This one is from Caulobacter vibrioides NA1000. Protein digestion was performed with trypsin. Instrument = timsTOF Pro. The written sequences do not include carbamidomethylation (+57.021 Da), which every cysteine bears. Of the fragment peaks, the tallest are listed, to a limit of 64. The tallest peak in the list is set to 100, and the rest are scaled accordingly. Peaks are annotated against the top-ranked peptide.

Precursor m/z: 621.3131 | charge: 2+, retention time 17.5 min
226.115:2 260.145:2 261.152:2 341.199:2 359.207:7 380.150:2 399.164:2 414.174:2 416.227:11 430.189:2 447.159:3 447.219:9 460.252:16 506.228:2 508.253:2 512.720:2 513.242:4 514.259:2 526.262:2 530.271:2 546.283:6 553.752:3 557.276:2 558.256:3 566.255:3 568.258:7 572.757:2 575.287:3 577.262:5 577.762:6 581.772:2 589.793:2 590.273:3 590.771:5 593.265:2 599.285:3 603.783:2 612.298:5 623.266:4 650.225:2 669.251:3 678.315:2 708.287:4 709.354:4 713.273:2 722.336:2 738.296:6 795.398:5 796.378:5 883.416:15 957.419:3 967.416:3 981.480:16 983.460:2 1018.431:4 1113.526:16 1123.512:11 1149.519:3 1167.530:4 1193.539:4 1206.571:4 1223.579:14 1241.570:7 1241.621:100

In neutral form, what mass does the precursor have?
The value is 1240.612 Da, the product of (m/z − 1.00728) and 2.

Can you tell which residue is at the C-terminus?
It is lysine (K).

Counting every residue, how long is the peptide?
It contains 11 residues.

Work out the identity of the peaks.
260.145 is b2; 261.152 is y2; 341.199 is b3-H2O; 359.207 is b3; 430.189 is y4-NH3; 447.219 is y4; 546.283 is y5; 557.276 is y10^2; 612.298 is precursor-H2O^2; 678.315 is b6-H2O; 709.354 is y6; 795.398 is b7; 796.378 is y7; 883.416 is y8; 981.480 is b9; 1113.526 is y10; 1241.621 is precursor

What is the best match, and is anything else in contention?
KMVSSYVGENK
Reliability: confident